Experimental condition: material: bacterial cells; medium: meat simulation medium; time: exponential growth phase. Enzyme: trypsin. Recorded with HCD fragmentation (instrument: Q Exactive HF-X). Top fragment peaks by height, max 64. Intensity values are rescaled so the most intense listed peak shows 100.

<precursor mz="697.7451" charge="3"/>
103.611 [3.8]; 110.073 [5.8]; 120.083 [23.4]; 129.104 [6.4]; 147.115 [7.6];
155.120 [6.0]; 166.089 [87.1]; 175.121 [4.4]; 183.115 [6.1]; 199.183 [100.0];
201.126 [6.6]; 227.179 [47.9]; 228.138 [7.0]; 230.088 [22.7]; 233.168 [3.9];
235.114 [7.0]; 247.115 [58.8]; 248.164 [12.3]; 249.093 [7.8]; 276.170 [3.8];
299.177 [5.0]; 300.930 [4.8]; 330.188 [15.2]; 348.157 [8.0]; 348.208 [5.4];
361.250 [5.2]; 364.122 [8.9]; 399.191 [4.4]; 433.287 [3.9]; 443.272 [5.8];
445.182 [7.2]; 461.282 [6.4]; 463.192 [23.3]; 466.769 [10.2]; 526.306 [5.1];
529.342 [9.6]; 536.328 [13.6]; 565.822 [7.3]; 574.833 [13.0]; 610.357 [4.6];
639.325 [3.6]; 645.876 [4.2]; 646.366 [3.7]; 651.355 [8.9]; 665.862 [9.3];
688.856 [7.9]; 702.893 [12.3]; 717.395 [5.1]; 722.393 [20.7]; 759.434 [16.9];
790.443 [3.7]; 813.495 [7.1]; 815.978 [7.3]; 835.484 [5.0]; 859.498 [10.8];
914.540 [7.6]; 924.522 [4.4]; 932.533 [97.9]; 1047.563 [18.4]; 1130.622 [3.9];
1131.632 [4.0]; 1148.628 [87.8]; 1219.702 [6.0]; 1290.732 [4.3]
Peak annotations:
mz,ion
147.12,y1 +K
248.16,y2 +T
361.25,y3 +L
529.34,y5 +PA
813.50,y8 +GLN
914.54,y9 +T
526.31,y10^2+ +H
574.83,y11^2+ +P
1219.70,y12 +A
610.36,y12^2+
1290.73,y13 +A
645.88,y13^2+
702.89,y14^2+ +N
759.43,y15^2+ +L
815.98,y16^2+ +L
859.50,y17^2+ +S
227.18,b2 +LI
461.28,b4 +FS
129.10,y1-H2O
1131.63,y11-NH3
565.82,y11-H2O^2+
924.52,y18-NH3^2+
443.27,b4-H2O
199.18,a2
433.29,a4
183.12,SL-H2O internal
201.13,SL internal
228.14,LN internal
299.18,LNA internal
110.07,immonium H
120.08,immonium F
Top hit: LIFSLLNAAPHTGLNPALTK - almost certain, 99%
Chemical formula: C97H159N25O26 | Error: +11.8 ppm | Bonds covered: 15 of 19 | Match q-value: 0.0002 | Protein: Uncharacterized protein (BTBSAS_30036, A0A1D2JQY4) | Neutral mass: 2090.213 Da | Residues the ladder does not order: G13-N15, P16-A17
Further peaks fit a co-eluting peptide: VM[+15.9949]TDPIADFLTR/2 at m/z 697.86, with y1 175.12, b2 247.12, y2 276.17, b4 463.19, y4 536.33, y5 651.36, y6 722.39, y7 835.48, y8 932.53, y9 1047.56